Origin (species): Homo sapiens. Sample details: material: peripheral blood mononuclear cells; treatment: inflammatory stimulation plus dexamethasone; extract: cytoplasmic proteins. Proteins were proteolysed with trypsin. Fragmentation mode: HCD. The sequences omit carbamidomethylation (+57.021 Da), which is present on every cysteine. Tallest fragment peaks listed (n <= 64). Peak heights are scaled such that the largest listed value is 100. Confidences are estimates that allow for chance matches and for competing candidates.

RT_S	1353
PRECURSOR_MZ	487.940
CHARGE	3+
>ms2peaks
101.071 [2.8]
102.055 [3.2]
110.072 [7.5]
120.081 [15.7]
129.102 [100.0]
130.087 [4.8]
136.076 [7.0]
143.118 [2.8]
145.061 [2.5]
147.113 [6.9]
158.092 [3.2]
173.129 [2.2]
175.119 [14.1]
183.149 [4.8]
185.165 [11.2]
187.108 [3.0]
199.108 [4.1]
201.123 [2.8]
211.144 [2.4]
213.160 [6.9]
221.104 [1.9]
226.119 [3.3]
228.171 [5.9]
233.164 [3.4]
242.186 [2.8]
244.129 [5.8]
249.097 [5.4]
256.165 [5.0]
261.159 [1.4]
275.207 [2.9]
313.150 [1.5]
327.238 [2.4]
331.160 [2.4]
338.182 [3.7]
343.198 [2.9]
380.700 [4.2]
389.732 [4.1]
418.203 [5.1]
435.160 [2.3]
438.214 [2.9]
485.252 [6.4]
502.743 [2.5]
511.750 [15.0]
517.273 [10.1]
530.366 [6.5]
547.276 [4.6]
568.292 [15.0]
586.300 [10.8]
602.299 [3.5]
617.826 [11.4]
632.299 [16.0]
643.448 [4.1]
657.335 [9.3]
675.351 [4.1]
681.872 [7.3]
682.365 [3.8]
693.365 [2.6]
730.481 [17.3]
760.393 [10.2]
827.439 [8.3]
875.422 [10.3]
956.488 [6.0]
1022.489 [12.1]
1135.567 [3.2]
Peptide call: VKVLFDKDVNER
Estimated confidence: 99%
Mods: none; Bond coverage: 10 of 11; Protein: Signal transducer and activator of transcription 1-alpha/beta (STAT1, P42224); Location: 360-371; Protein's organism: Homo sapiens; Order not shown by the fragments: N10-E11
Peaks accounted for:
y(5): 632.299
Imm-F: 120.081
y(8)++: 511.750
y(9)++: 568.292
y(1): 175.119
y(8): 1022.489
y(10)++: 617.826
y(7): 875.422
y(6): 760.393
y(4): 517.273
y(11)++: 681.872
b(2): 228.171
y(3): 418.203
y(6)++: 380.700
Imm-E: 102.055
y(9): 1135.567
y(1)-NH3: 158.092
b(6)-NH3++: 343.198
y(7)++: 438.214
y(8)-H2O++: 502.743
b(2)-NH3: 211.144
b(3): 327.238